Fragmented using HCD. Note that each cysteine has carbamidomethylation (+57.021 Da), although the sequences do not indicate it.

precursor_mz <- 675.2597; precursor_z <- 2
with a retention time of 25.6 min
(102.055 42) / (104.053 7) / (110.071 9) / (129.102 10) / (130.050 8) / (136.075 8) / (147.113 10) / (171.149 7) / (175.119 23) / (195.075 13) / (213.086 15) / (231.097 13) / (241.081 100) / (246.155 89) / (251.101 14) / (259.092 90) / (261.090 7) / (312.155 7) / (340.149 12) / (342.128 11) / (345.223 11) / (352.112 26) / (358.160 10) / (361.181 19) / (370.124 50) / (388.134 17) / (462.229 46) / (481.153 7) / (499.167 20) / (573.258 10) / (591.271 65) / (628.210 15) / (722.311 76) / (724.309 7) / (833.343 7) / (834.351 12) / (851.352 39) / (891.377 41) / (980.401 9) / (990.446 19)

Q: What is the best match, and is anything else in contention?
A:
1. [Gln->pyro-Glu]-QEEEEMETDAR	0.99

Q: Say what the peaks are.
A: 175.119: y1 | 246.155: y2 | 361.181: y3 | 462.229: y4 | 591.271: y5 | 722.311: y6 | 851.352: y7 | 980.401: y8 | 241.081: b2 | 370.124: b3 | 499.167: b4 | 628.210: b5 | 573.258: y5-18 | 833.343: y7-18 | 352.112: b3-18 | 481.153: b4-18 | 213.086: a2 | 342.128: a3 | 231.097: int. ET | 259.092: int. EE | 261.090: int. EM | 388.134: int. EEE | 102.055: Imm-E | 104.053: Imm-M

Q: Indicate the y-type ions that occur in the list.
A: y1, y2, y3, y4, y5, y6, y7 and y8.

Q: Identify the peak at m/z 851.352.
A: Peak m/z 851.352 -> y7: the last 7 residues (EMETDAR), charge 1+.

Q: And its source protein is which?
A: Splicing factor 3B subunit 2 (SF3B2, Q13435), residues 291 to 301.